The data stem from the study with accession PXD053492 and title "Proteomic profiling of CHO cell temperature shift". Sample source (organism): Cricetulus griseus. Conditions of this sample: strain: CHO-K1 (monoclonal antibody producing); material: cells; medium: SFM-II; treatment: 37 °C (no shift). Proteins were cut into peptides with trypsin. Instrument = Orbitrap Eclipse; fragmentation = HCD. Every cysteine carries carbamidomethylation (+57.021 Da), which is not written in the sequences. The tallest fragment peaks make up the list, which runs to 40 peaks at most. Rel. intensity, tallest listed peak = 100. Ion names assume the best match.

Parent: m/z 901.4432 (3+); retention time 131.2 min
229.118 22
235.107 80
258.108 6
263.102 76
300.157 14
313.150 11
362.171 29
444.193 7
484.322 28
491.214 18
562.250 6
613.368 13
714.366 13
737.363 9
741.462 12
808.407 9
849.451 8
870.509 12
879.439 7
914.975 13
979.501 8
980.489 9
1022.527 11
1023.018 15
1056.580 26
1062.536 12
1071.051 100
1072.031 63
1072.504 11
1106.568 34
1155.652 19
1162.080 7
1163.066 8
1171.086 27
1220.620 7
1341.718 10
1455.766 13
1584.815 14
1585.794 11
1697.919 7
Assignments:
484.322 y4
613.368 y5 +E
741.462 y6 +K
870.509 y7 +E
1056.580 y8 +W
1155.652 y9 +V
1341.718 y10 +W
1455.766 y11 +N
1584.815 y12 +E
1697.919 y13 +L
849.451 y13(2+)
914.975 y14(2+) +M
1022.527 y16(2+) +SQ
1071.051 y17(2+) +P
1106.568 y18(2+) +A
1171.086 y19(2+) +E
1220.620 y20(2+) +V
263.102 b2 +DF
362.171 b3 +V
491.214 b4 +E
562.250 b5 +A
1062.536 y17-NH3(2+)
1162.080 y19-H2O(2+)
235.107 a2
229.118 int VE
300.157 int VEA
313.150 int PSQ
444.193 int PSQM
Shortlist:
1. DFVEAPSQMLENWVWEKEPLVR (near certain)
Modifications: none
Precursor error: -4.9 ppm
Intensity explained: 79%
Order not shown by the fragments: D1-F2, S7-Q8, P19-R22